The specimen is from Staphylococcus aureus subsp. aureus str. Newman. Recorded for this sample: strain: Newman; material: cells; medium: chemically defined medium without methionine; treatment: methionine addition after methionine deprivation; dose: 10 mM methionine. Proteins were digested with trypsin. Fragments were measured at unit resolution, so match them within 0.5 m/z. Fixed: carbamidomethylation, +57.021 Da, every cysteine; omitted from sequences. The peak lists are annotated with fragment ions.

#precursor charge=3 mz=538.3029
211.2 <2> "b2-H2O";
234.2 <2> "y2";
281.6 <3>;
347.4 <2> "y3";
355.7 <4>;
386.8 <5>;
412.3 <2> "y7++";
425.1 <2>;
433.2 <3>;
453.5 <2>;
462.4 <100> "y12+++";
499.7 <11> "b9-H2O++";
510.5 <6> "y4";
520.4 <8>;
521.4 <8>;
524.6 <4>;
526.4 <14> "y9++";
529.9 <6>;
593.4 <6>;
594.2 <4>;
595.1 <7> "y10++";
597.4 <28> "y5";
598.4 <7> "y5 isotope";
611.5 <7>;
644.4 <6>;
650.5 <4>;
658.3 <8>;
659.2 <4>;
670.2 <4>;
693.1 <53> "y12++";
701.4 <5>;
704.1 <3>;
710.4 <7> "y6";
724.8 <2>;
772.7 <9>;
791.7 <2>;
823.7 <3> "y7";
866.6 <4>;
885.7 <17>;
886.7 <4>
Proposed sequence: EVPVHVELISYISK, probability 0.99
Chemical formula: C75H121N17O22; Theoretical neutral mass: 1611.8872 Da; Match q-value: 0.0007; Protein match: Uncharacterized protein (NWMN_0647, A0A0H3K6N5); Residues: 84-97; Organism: Staphylococcus aureus; Order not shown by the fragments: E1-V2, P3-V4, V6-E7, S13-K14